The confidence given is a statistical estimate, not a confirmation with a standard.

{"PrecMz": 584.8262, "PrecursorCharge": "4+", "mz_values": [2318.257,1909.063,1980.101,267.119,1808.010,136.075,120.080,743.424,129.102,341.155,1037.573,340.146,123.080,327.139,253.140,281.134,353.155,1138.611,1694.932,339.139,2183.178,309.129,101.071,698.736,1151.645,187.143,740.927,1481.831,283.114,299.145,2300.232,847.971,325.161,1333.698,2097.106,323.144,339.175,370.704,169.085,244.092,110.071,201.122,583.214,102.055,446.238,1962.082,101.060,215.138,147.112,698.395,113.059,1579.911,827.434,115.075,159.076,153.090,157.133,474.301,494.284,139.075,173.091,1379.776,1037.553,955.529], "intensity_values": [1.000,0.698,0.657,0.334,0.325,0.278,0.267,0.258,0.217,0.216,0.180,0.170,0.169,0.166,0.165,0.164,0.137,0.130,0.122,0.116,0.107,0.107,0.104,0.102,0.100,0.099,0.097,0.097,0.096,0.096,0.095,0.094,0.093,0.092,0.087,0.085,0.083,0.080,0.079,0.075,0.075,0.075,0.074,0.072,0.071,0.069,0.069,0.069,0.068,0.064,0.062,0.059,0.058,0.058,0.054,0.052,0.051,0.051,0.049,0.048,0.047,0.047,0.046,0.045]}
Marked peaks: y17 = 1909.063, y18 = 1980.101, y16 = 1808.010, y9 = 1037.573, b3-17 = 340.146, y10 = 1138.611, y15 = 1694.932, a1 = 101.071, y19^3+ M+1 = 698.736, y13^2+ = 740.927, y15^2+ = 847.971, y6^2+ = 370.704, b2 = 244.092, immonium H = 110.071, immonium E = 102.055, y18-18 = 1962.082, y19^3+ = 698.395, y14 = 1579.911, y7 = 827.434, y4 = 474.301, y13^3+ = 494.284, y12 = 1379.776
Match: QDLATLDVTKLTPLSHEVISR
Conf.: 99%
Formula: C102H174N28O34
Calculated monoisotopic mass: 2335.2747 Da
Matched intensity: 37%
Bond coverage: 13 of 20
Organism: Mus musculus

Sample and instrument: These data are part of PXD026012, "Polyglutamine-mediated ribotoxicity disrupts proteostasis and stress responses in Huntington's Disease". Organisms in this study: Homo sapiens and Mus musculus. Polysome or detergent-resistant aggregate proteins precipitated with methanol-chloroform, reduced, alkylated and trypsin digested in urea. Peptides were separated by nanoLC on a C18 EASY-Spray column and analysed by data-dependent MS/MS on a Q Exactive Plus or Orbitrap Elite. Peptides were produced with trypsin as the protease. The software merged each recognised isotope cluster into one peak at charge 1.